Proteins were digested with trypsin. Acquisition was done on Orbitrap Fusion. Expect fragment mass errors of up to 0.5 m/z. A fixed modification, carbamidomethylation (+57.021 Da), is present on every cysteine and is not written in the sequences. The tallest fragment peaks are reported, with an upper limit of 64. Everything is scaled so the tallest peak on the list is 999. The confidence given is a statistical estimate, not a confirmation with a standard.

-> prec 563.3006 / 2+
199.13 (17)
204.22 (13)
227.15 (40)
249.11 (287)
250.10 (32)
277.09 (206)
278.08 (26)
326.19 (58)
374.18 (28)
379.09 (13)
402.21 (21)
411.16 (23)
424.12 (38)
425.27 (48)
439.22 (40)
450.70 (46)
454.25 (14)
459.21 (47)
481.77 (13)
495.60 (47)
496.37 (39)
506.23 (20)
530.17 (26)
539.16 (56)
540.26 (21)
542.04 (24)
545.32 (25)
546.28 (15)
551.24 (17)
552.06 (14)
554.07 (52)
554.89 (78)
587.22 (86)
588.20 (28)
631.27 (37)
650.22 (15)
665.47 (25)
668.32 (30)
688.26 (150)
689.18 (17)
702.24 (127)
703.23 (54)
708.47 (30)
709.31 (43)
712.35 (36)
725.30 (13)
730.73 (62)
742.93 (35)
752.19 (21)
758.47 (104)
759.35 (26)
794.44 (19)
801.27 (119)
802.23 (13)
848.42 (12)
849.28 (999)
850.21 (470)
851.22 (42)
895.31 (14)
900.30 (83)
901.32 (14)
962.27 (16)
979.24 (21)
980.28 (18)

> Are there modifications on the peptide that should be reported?
No reportable modification.

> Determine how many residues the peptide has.
The peptide has 10 residues.

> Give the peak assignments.
249.11 = a2, 277.09 = b2, 374.18 = y3, 424.12 = b3, 530.17 = y5, 539.16 = b4, 540.26 = b4+i, 587.22 = y6, 588.20 = y6+i, 702.24 = y7, 703.23 = y7+i, 752.19 = b7, 849.28 = y8, 850.21 = y8+i, 979.24 = b9

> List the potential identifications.
YIFDGGVNIK
Confidence: 99%
Other candidates: none found

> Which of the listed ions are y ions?
y3, y5, y6, y7 and y8.

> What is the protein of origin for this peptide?
glucan endo-1,3-beta-D-glucosidase (KP509_33G048900, A0A8T2QPE7), residues 112 to 121.

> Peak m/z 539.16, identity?
At m/z 539.16 the ion is b4, which denotes the first 4 residues (YIFD), charge 1+.

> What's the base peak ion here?
At m/z 849.28 the ion is y8, which denotes the last 8 residues (FDGGVNIK), charge 1+.